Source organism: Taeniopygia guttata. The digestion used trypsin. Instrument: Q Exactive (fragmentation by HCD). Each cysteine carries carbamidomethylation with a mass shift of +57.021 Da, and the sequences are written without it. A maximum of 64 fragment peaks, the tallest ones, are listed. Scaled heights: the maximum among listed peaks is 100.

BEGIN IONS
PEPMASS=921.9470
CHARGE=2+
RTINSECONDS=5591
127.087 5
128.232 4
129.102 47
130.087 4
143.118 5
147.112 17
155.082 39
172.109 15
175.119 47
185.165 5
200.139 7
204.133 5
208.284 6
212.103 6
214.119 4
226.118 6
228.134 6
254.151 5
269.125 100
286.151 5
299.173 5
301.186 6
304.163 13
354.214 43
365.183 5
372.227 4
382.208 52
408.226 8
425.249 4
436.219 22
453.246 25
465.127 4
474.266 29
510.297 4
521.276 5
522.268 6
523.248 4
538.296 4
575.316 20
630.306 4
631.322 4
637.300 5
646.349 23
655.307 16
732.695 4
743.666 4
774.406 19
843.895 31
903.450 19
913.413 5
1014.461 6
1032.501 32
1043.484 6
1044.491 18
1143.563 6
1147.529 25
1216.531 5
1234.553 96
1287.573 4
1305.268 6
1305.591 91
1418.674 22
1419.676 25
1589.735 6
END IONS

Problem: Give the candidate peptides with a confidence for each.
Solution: GVPGNLASDEEQATGLER [firm]

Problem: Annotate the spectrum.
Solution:
* 127.087 = internal-PG-CO
* 129.102 = a2+
* 155.082 = internal-PG
* 175.119 = y1+
* 200.139 = internal-NL-CO
* 228.134 = internal-NL
* 254.151 = b3+
* 269.125 = internal-PGN
* 286.151 = y2-H2O+
* 299.173 = internal-NLA
* 304.163 = y2+
* 382.208 = internal-PGNL
* 453.246 = internal-PGNLA
* 474.266 = y4+
* 521.276 = b6-NH3+
* 538.296 = b6+
* 575.316 = y5+
* 646.349 = y6+
* 774.406 = y7+
* 843.895 = y16++
* 903.450 = y8+
* 1032.501 = y9+
* 1147.529 = y10+
* 1216.531 = y11-H2O+
* 1234.553 = y11+
* 1287.573 = y12-H2O+
* 1305.591 = y12+
* 1418.674 = y13+
* 1419.676 = y13+ M+1
* 1589.735 = y15+

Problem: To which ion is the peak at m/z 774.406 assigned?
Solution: The identity of the m/z 774.406 peak is y7+: the last 7 residues (QATGLER), charge 1+.

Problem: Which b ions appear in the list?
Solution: b3 and b6.